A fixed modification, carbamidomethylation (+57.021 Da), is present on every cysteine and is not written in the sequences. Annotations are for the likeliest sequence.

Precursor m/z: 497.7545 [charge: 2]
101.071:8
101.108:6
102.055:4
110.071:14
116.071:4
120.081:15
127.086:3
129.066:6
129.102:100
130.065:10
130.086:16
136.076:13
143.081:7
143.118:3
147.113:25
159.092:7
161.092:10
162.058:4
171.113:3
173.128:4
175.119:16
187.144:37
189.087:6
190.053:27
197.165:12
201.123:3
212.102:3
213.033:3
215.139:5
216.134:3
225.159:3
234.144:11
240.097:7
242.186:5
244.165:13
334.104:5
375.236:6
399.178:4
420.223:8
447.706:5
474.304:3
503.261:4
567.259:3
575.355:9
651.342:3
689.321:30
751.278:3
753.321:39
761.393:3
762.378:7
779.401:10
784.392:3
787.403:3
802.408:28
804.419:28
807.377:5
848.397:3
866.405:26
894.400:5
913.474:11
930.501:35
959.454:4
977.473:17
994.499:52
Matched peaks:
129.102  y1-18
994.499  precursor
753.321  y6
689.321  y6-64
802.408  y7-64
866.405  y7
147.113  y1
130.086  y1-17
234.144  y2
420.223  y3
159.092  imm W
101.108  a1
242.186  b2
334.104  int(GEM[Oxidation])
503.261  y4-64
102.055  imm E
216.134  y2-18
848.397  b7
225.159  b2-17
784.392  b7-64
567.259  y4
Interpretation: KLGEM[Oxidation]WSK (confidence 0.99)
Modifications: oxidation on M5
Calculated monoisotopic mass: 993.4954 Da
Error: -0.9 ppm
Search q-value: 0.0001
Organism: Danio rerio
Order not fixed by the main ion series: G3-E4

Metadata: In terms of species, the sample is from Danio rerio. Conditions of this sample: material: larval heads. The peptides result from digestion with trypsin. Acquired on Q Exactive. Where isotope peaks gave a fragment's charge, it was converted to its singly charged m/z.